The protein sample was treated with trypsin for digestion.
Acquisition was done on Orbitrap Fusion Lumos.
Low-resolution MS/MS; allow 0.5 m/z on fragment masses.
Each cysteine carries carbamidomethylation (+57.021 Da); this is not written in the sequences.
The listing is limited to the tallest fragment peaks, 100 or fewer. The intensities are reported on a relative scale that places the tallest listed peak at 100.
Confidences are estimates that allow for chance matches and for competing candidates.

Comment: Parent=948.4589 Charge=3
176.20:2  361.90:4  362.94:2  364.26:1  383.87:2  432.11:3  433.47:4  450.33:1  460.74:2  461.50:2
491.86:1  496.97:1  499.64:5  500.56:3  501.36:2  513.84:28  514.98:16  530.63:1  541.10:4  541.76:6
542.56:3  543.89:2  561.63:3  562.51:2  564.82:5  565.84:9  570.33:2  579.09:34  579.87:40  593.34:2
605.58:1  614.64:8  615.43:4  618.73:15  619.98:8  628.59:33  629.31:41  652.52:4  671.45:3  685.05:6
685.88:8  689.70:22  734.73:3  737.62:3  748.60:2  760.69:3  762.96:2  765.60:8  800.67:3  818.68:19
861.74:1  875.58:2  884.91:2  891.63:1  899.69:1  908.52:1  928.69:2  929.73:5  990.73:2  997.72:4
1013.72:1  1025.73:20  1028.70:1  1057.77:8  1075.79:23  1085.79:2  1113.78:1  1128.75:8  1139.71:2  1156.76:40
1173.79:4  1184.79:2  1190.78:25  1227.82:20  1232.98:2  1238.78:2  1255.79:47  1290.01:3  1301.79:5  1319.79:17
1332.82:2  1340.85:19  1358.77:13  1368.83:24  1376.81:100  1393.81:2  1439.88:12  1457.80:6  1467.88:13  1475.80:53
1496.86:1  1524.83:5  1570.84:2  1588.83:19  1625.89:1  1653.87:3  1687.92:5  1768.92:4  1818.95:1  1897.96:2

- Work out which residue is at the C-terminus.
  Arginine, symbol R.

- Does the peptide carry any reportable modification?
  Modifications to report: none.

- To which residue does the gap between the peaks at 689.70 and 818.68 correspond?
  The step is 128.98; glutamate (E) has residue mass 129.04 and matches it.

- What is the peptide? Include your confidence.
  AGHDDRLPYMVIVGEDEQEAGTVSVR
Estimated probability: 99%

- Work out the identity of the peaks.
  1376.81 (y13) | 1475.80 (y14) | 1255.79 (b11) | 1156.76 (b10) | 579.09 (b10++) | 628.59 (b11++) | 1190.78 (y11) | 1368.83 (b12) | 1075.79 (y10) | 689.70 (y7) | 1025.73 (b9) | 1227.82 (a11) | 1588.83 (y15) | 818.68 (y8) | 1340.85 (a12) | 1319.79 (y12) | 618.73 (y6) | 1467.88 (b13) | 765.60 (b7) | 1128.75 (a10) | 1057.77 (y10-H2O) | 1457.80 (y14-H2O) | 685.05 (b12++) | 929.73 (y9-NH3) | 1301.79 (y12-H2O) | 1524.83 (b14) | 1687.92 (y16) | 997.72 (a9) | 1173.79 (y11-NH3) | 652.52 (b6) | 1768.92 (b16) | 432.11 (b8++) | 671.45 (y7-H2O) | 1653.87 (b15) | 1290.01 (y23++) | 734.73 (b13++) | 561.63 (y5) | 800.67 (y8-H2O) | 1238.78 (b11-NH3)

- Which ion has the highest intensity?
  For m/z 1376.81, the assignment is y13: the last 13 residues (GEDEQEAGTVSVR), charge 1+.

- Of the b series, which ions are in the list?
  b6, b7, b8, b9, b10, b11, b12, b13, b14, b15 and b16.